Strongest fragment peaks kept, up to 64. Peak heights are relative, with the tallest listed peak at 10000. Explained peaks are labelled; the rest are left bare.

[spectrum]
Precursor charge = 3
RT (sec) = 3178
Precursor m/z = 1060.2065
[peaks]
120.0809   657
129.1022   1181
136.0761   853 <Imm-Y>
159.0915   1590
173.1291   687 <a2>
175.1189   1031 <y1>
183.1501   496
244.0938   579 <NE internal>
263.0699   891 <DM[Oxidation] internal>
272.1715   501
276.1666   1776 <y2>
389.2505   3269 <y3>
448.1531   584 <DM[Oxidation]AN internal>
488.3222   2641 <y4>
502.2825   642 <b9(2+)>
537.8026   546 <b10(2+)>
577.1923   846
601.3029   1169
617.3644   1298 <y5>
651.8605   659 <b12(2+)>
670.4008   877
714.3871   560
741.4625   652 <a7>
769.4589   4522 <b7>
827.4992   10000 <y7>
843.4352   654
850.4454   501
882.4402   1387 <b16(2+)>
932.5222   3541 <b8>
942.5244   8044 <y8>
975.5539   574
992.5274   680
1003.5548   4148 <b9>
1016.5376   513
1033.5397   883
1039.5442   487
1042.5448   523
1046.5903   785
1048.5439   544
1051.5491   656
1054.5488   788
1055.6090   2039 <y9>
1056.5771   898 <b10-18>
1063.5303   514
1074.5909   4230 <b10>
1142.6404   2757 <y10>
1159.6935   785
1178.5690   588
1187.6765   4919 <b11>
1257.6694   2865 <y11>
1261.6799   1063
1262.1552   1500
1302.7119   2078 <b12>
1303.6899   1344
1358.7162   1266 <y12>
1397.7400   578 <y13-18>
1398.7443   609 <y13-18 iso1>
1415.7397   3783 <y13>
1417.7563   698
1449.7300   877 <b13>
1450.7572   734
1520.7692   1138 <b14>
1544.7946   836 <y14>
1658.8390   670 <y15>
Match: SLAERIVYAAIDM[Oxidation]ANEGTDSIDPLEVITR [near certain]
Modifications: oxidation on M13 | Elemental formula: C136H224N36O49S | Calculated monoisotopic mass: 3177.5864 Da | Intensity explained: 77%

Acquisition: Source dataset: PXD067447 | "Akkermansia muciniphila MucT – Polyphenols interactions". The sample was taken from Akkermansia muciniphila ATCC BAA-835. Sample details: strain: MucT (ATCC BAA-835); material: cells; medium: basal medium; treatment: vehicle control; time: 21 h. Digest: trypsin. Fragmentation by HCD; spectra measured on Orbitrap Exploris 480.